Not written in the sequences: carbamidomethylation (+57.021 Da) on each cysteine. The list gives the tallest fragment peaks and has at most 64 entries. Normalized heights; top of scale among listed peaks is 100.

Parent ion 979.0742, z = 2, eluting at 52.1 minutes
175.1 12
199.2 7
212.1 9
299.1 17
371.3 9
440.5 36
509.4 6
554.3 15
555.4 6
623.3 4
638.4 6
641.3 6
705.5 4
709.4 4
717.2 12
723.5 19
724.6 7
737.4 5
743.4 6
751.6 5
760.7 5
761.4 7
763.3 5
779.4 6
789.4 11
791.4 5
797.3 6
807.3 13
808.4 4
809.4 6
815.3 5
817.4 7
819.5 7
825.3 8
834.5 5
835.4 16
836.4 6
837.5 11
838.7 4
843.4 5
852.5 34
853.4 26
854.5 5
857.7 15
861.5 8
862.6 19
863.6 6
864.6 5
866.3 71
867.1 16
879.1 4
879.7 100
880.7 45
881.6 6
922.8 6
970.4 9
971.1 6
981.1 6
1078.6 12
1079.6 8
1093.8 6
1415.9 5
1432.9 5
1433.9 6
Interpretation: LLPNSPLEVDPVGVRPVR
Conf.: high
Mods: none
Matched intensity: 47%
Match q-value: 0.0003
Protein's organism: Trypanosoma brucei
Residues the ladder does not order: P6-E8, V9-D10, P11-R15, P16-V17
Fragment annotation: y(1) 175.1; a(2) 199.2; y(3) 371.3; y(4)-H2O 509.4; y(13)²⁺ 717.2; y(14)²⁺ 760.7; y(15)²⁺ 817.4; y(8)-H2O 861.5; y(8)-NH3 862.6; y(8)-NH3 iso1 863.6; y(16)²⁺ 866.3; y(8) 879.7; y(8) iso1 880.7; y(17)²⁺ 922.8; parent-H2O²⁺ 970.4; b(10) 1078.6; b(10) iso1 1079.6; y(10) 1093.8; y(13)-NH3 1415.9; y(13) 1432.9; y(13) iso1 1433.9

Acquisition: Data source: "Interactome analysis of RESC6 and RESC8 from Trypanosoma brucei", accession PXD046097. Organism of origin: Trypanosoma brucei. Sample conditions: strain: procyclic form 29-13; material: mitochondrial extract; extract: streptavidin pulldown of biotinylated proteins; genotype: RESC8-TurboID, RESC14 RNAi. Digestion of the proteins employed trypsin. These are HCD spectra acquired on Orbitrap Fusion Lumos. Fragments were measured at unit resolution, so match them within 0.5 m/z.